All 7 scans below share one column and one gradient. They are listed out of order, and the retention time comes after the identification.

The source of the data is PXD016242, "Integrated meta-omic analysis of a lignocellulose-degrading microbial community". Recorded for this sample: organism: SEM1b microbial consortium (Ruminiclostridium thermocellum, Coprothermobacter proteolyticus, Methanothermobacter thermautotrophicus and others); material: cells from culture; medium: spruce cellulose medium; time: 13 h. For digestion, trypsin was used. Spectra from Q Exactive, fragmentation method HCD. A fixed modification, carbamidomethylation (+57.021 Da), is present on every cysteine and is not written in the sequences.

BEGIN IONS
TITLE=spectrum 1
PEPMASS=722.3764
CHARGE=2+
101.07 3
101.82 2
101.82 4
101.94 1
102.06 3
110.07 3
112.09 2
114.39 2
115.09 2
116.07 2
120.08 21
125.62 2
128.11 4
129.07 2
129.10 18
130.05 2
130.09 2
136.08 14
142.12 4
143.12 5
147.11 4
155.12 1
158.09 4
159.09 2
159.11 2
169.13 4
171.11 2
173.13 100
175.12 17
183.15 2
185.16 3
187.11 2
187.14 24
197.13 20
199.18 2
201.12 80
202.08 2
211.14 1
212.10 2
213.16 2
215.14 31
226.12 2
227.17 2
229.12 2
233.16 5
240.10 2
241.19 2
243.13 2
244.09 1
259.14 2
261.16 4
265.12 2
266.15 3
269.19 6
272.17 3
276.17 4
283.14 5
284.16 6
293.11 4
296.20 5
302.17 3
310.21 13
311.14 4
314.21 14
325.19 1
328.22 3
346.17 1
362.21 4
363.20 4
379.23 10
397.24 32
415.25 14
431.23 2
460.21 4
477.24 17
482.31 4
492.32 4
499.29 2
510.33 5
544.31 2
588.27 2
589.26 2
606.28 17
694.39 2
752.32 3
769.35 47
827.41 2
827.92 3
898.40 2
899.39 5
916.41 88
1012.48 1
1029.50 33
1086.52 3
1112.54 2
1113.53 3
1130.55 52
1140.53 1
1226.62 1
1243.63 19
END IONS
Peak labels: 175.12 y1; 276.17 y2; 363.20 y3; 477.24 y4; 606.28 y5; 769.35 y6; 916.41 y7; 1029.50 y8; 1130.55 y9; 1243.63 y10; 201.12 b2; 314.21 b3; 415.25 b4; 158.09 y1-NH3; 259.14 y2-NH3; 346.17 y3-NH3; 460.21 y4-NH3; 588.27 y5-H2O; 589.26 y5-NH3; 752.32 y6-NH3; 898.40 y7-H2O; 899.39 y7-NH3; 1012.48 y8-NH3; 1112.54 y9-H2O; 1113.53 y9-NH3; 296.20 b3-H2O; 397.24 b4-H2O; 510.33 b5-H2O; 173.13 a2; 187.14 IT-CO internal; 197.13 IT-H2O internal; 199.18 II-CO internal; 202.08 NS internal; 215.14 IT internal; 227.17 II internal; 233.16 LF-CO internal; 244.09 EN internal; 261.16 LF internal; 265.12 YE-CO internal; 283.14 FY-CO internal; 293.11 YE internal; 310.21 IIT-H2O internal; 311.14 FY internal; 328.22 IIT internal; 362.21 TLF internal; 102.06 E immonium; 112.09 R-NH3 immonium; 120.08 F immonium; 136.08 Y immonium
Interpretation: SIITLFYENSTR, secure
Retention time: 40.4 min

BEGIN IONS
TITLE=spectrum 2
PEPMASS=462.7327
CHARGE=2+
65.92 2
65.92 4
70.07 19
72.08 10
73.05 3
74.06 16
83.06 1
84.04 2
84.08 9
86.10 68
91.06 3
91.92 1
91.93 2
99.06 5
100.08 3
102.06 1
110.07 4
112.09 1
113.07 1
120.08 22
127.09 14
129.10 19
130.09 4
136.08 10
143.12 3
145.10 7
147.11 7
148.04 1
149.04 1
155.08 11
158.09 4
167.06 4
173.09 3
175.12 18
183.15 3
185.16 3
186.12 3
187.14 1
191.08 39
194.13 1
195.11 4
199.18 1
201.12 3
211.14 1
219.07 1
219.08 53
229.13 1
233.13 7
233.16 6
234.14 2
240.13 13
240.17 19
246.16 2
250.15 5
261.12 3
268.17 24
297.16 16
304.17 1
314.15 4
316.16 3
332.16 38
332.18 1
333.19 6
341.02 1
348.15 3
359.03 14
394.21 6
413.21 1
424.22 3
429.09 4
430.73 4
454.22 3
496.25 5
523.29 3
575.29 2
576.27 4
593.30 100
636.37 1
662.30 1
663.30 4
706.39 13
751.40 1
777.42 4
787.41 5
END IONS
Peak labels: 175.12 y1; 246.16 y2; 333.19 y3; 496.25 y4; 593.30 y5; 297.16 y5²⁺; 706.39 y6; 777.42 y7; 219.08 b2; 332.16 b3; 158.09 y1-NH3; 229.13 y2-NH3; 316.16 y3-NH3; 575.29 y5-H2O; 576.27 y5-NH3; 155.08 b2-CH4SO; 268.17 b3-CH4SO; 314.15 b3-H2O; 191.08 a2; 304.17 a3; 430.73 prec-CH4SO²⁺; 454.22 prec-NH3²⁺; 183.15 LP-CO internal; 211.14 LP internal; 233.13 PY-CO internal; 261.12 PY internal; 348.15 PYS internal; 70.07 P immonium; 86.10 L/I immonium; 112.09 R-NH3 immonium; 136.08 Y immonium
Interpretation: M[+15.9949]ALPYSAR, secure
Retention time: 13.6 min

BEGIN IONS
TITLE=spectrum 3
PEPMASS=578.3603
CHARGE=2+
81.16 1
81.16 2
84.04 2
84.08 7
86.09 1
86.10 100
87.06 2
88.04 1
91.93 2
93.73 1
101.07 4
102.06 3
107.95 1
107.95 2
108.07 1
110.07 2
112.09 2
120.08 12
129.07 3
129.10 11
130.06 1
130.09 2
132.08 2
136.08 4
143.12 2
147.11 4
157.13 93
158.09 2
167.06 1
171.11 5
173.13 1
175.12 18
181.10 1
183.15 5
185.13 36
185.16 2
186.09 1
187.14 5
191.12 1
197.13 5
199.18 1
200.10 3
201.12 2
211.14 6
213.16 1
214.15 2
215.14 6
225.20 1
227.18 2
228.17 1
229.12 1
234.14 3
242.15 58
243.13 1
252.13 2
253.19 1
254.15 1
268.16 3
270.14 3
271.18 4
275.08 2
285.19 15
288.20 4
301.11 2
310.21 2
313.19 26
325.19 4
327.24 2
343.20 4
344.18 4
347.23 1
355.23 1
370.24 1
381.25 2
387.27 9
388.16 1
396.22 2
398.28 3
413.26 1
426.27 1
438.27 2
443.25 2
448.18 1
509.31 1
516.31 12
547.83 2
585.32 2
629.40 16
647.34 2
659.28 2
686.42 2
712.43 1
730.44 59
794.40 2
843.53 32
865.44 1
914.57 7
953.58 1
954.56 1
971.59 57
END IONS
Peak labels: 175.12 y1; 288.20 y2; 387.27 y3; 516.31 y4; 629.40 y5; 730.44 y6; 843.53 y7; 914.57 y8; 971.59 y9; 185.13 b2; 242.15 b3; 313.19 b4; 426.27 b5; 158.09 y1-NH3; 271.18 y2-NH3; 370.24 y3-NH3; 712.43 y6-H2O; 413.26 y7-H2O²⁺; 953.58 y9-H2O; 954.56 y9-NH3; 509.31 b6-H2O; 157.13 a2; 214.15 a3; 285.19 a4; 398.28 a5; 101.07 GA-CO internal; 129.07 GA internal; 143.12 LG-CO internal; 171.11 LG internal; 185.16 VL-CO internal; 187.14 IT-CO internal; 197.13 IT-H2O internal; 201.12 EV-CO internal; 213.16 VL internal; 215.14 IT internal; 229.12 EV internal; 243.13 LE internal; 343.20 GAIT internal; 344.18 TLE internal; 355.23 LGAI internal; 443.25 TLEV internal; 84.04 E-H2O immonium; 86.10 L/I immonium; 102.06 E immonium; 112.09 R-NH3 immonium
Interpretation: ALGAITLEVLR, secure
Likely co-fragmented peptide: NCIVDGPLAFDNAISK [z=3] - 147.11 y1; 234.14 y2; 275.08 b2; 347.23 y3; 388.16 b3; 647.34 y6; 659.28 b6; 794.40 y7; 865.44 y8
Retention time: 37.1 min

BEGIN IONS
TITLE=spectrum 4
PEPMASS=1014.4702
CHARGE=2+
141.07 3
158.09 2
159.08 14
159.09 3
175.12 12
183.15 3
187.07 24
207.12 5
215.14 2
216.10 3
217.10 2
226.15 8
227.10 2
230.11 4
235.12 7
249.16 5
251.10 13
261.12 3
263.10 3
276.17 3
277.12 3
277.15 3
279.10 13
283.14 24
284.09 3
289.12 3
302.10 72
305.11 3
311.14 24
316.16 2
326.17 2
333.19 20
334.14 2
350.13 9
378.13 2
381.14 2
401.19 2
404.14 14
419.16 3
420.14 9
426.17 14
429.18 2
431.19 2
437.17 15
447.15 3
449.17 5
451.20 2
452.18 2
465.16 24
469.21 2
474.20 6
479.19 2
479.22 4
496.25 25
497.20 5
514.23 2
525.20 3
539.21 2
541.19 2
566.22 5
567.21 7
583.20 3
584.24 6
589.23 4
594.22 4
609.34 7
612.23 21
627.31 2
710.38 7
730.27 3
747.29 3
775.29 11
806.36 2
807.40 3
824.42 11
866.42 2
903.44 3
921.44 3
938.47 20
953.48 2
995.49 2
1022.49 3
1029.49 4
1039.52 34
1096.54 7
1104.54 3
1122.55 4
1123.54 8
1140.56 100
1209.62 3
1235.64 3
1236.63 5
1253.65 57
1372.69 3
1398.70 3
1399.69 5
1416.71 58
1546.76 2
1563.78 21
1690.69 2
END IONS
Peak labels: 175.12 y1; 276.17 y2; 333.19 y3; 496.25 y4; 609.34 y5; 710.38 y6; 824.42 y7; 938.47 y8; 1039.52 y9; 1140.56 y10; 1253.65 y11; 1416.71 y12; 1563.78 y13; 921.44 y15²⁺; 187.07 b2; 302.10 b3; 465.16 b4; 612.23 b5; 775.29 b6; 158.09 y1-NH3; 316.16 y3-NH3; 479.22 y4-NH3; 807.40 y7-NH3; 1022.49 y9-NH3; 1122.55 y10-H2O; 1123.54 y10-NH3; 1235.64 y11-H2O; 1236.63 y11-NH3; 1398.70 y12-H2O; 1399.69 y12-NH3; 1546.76 y13-NH3; 284.09 b3-H2O; 447.15 b4-H2O; 594.22 b5-H2O; 159.08 a2; 437.17 a4; 584.24 a5; 747.29 a6; 215.14 IT internal; 216.10 TN internal; 249.16 YI-CO internal; 251.10 DY-CO internal; 277.15 YI internal; 279.10 DY internal; 283.14 YF-CO internal; 311.14 YF internal; 350.13 ADY internal; 426.17 DYF internal; 431.19 TTNN internal; 474.20 YFY internal; 497.20 ADYF internal; 589.23 DYFY internal
Interpretation: DADYFYITTNNTIYGTR, secure
Retention time: 42.0 min

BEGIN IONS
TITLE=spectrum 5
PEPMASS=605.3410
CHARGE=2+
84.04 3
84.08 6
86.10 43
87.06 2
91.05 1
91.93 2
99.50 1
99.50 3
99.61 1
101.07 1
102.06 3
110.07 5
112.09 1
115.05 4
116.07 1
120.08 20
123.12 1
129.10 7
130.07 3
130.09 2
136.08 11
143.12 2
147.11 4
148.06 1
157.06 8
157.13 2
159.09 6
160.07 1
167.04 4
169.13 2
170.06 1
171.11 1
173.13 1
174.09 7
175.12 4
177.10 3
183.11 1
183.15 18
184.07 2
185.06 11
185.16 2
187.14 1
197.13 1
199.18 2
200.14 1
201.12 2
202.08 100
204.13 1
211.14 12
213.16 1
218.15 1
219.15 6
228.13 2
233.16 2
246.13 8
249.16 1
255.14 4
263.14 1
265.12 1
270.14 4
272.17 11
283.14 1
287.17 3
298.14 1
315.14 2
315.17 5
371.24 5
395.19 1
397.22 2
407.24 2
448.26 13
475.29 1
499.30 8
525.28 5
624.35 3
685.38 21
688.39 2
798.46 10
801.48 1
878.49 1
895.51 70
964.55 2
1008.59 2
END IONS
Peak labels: 175.12 y1; 272.17 y2; 371.24 y3; 499.30 y4; 685.38 y5; 798.46 y6; 895.51 y7; 448.26 y7²⁺; 1008.59 y8; 202.08 b2; 315.17 b3; 255.14 y2-NH3; 878.49 y7-NH3; 184.07 b2-H2O; 185.06 b2-NH3; 298.14 b3-NH3; 395.19 b4-NH3; 174.09 a2; 287.17 a3; 169.13 VP-CO internal; 183.15 IP-CO internal; 197.13 VP internal; 200.14 NI-CO internal; 211.14 IP internal; 228.13 NI internal; 315.14 WQ internal; 397.22 PLW internal; 525.28 PLWQ internal; 624.35 PLWQV internal; 84.04 Q-NH3 immonium; 86.10 L/I immonium; 87.06 N immonium; 101.07 Q immonium; 112.09 R-NH3 immonium; 159.09 W immonium
Interpretation: SNIPLWQVPR, secure
Retention time: 30.0 min

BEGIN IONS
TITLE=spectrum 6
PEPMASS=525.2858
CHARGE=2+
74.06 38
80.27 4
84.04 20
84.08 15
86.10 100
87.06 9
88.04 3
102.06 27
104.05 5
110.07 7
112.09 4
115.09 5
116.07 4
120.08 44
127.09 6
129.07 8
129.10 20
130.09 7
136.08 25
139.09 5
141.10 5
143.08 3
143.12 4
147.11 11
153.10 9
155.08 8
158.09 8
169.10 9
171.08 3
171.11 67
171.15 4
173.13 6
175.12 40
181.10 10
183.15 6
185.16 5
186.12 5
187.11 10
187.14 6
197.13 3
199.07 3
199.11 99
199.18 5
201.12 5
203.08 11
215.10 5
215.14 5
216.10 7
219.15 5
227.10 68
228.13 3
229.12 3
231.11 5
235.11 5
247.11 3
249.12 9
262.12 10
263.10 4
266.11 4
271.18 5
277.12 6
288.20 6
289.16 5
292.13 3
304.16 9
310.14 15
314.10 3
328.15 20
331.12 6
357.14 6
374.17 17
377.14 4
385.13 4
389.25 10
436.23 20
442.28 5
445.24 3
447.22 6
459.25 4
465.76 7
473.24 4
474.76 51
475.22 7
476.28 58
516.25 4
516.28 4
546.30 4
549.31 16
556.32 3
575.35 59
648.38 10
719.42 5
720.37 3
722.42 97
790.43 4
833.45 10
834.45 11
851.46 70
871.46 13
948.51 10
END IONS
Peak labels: 175.12 y1; 288.20 y2; 389.25 y3; 476.28 y4; 575.35 y5; 722.42 y6; 851.46 y7; 948.51 y8; 474.76 y8²⁺; 199.11 b2; 328.15 b3; 475.22 b4; 158.09 y1-NH3; 271.18 y2-NH3; 459.25 y4-NH3; 833.45 y7-H2O; 465.76 y8-H2O²⁺; 181.10 b2-H2O; 310.14 b3-H2O; 74.06 a1; 171.11 a2; 447.22 a4; 516.28 prec-H2O²⁺; 169.10 VS-H2O internal; 187.11 VS internal; 187.14 TI-CO internal; 197.13 TI-H2O internal; 215.14 TI internal; 227.10 PE internal; 249.12 EF-CO internal; 277.12 EF internal; 374.17 PEF internal; 473.24 PEFV internal; 84.04 E-H2O immonium; 86.10 L/I immonium; 102.06 E immonium; 112.09 R-NH3 immonium; 120.08 F immonium
Interpretation: TPEFVSTIR, secure
Likely co-fragmented peptide: TNDAVLFGGR [z=2] - 216.10 b2; 289.16 y3; 331.12 b3; 436.23 y4; 549.31 y5; 648.38 y6; 719.42 y7; 834.45 y8
Retention time: 19.3 min

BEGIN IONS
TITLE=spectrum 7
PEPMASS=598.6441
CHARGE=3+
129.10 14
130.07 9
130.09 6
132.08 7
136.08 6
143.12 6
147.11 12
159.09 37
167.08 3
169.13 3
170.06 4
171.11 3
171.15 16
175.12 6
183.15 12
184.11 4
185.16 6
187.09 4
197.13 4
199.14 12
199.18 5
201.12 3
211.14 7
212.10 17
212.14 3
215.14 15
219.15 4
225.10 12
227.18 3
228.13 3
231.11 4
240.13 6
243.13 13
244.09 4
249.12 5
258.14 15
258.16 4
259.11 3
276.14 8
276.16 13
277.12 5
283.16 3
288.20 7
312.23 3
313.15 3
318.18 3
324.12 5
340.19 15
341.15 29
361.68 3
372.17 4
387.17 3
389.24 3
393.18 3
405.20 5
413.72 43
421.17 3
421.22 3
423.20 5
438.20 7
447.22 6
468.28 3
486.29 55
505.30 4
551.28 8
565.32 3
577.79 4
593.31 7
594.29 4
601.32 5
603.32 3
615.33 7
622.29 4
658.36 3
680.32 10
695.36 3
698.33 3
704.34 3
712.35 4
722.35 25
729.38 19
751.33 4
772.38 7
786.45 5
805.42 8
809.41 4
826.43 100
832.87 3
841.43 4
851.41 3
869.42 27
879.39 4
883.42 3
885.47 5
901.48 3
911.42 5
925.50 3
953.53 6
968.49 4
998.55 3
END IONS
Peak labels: 147.11 y1; 276.16 y2; 389.24 y3; 486.29 y4; 615.33 y5; 729.38 y6; 826.43 y7; 413.72 y7²⁺; 925.50 y8; 276.14 b2; 423.20 b3; 593.31 b5; 722.35 b6; 361.68 b6²⁺; 869.42 b7; 968.49 b8; 129.10 y1-H2O; 130.09 y1-NH3; 258.14 y2-H2O; 468.28 y4-H2O; 712.35 y6-NH3; 809.41 y7-NH3; 405.20 y7-NH3²⁺; 212.14 b2-CH4SO; 259.11 b2-NH3; 658.36 b6-CH4SO; 704.34 b6-H2O; 805.42 b7-CH4SO; 851.41 b7-H2O; 565.32 a5; 841.43 a7; 143.12 GI-CO internal; 169.13 VP-CO internal; 171.11 GI internal; 183.15 PI-CO internal; 184.11 PN-CO internal; 197.13 VP internal; 211.14 PI internal; 212.10 PN internal; 215.14 IE-CO internal; 243.13 IE internal; 244.09 NE internal; 249.12 EF-CO internal; 277.12 EF internal; 318.18 FGI internal; 340.19 EPI internal; 341.15 PNE internal; 438.20 PNEP internal; 447.22 FGIE internal; 551.28 PNEPI internal; 680.32 PNEPIE internal
Interpretation: M[+15.9949]KFGIEFVPNEPIEK, secure
Retention time: 26.9 min